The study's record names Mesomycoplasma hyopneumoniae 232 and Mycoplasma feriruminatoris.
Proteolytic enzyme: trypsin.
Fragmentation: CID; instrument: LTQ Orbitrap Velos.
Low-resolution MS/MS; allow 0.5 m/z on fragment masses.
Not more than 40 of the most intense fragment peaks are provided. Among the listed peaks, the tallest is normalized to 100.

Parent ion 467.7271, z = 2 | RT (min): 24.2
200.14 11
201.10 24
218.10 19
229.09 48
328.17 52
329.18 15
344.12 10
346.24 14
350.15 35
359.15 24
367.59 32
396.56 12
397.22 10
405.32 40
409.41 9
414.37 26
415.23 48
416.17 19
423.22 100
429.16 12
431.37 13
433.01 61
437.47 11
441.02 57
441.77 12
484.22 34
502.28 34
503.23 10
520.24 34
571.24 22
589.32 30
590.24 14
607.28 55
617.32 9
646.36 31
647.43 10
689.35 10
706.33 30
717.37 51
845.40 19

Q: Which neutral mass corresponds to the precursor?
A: 933.440 Da, obtained as 2 × (m/z − 1.00728).

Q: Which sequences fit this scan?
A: VEVSSSQQA - high

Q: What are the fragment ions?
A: 218.10 y2, 346.24 y3, 433.01 y4, 520.24 y5, 607.28 y6, 706.33 y7, 229.09 b2, 328.17 b3, 415.23 b4, 502.28 b5, 589.32 b6, 717.37 b7, 845.40 b8, 200.14 y2-H2O, 397.22 b4-H2O, 484.22 b5-H2O, 571.24 b6-H2O, 201.10 a2 or y2-NH3, 689.35 y7-NH3 or a7

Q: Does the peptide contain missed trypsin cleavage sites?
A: No.

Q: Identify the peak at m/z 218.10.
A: At m/z 218.10 the ion is y2, which denotes the last 2 residues (QA), charge 1+.